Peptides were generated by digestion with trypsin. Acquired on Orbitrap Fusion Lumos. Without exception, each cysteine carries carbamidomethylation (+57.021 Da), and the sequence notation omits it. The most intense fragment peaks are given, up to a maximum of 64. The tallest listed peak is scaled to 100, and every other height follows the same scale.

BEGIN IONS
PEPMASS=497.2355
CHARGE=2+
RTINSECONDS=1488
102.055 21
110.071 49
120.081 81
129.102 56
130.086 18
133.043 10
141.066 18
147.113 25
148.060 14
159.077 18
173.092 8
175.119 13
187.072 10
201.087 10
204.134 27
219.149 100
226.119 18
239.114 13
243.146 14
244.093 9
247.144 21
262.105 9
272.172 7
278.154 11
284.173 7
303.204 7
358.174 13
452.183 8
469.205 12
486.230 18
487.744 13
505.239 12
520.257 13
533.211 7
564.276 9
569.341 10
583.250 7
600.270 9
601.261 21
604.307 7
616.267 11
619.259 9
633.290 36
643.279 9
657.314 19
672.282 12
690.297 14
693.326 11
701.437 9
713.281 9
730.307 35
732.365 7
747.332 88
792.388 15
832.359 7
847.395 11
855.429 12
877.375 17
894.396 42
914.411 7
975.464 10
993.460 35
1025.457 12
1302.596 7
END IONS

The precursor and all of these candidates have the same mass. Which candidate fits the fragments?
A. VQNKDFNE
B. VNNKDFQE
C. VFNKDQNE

Pick C, VFNKDQNE. Count the b and y ions that match: 4 for A, 2 for B and 8 for C.

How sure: 99%
Fragment matches: 102.055 immonium E, 120.081 immonium F, 148.060 y1, 219.149 a2, 243.146 NK internal, 244.093 y2-H2O, 247.144 b2, 262.105 y2, 358.174 b6-NH3^2, 486.230 NKDQ internal, 505.239 FNKD internal, 604.307 b5, 616.267 y5-NH3, 633.290 y5, 730.307 y6-NH3, 732.365 b6, 747.332 y6, 877.375 y7-NH3, 894.396 y7, 993.460 parent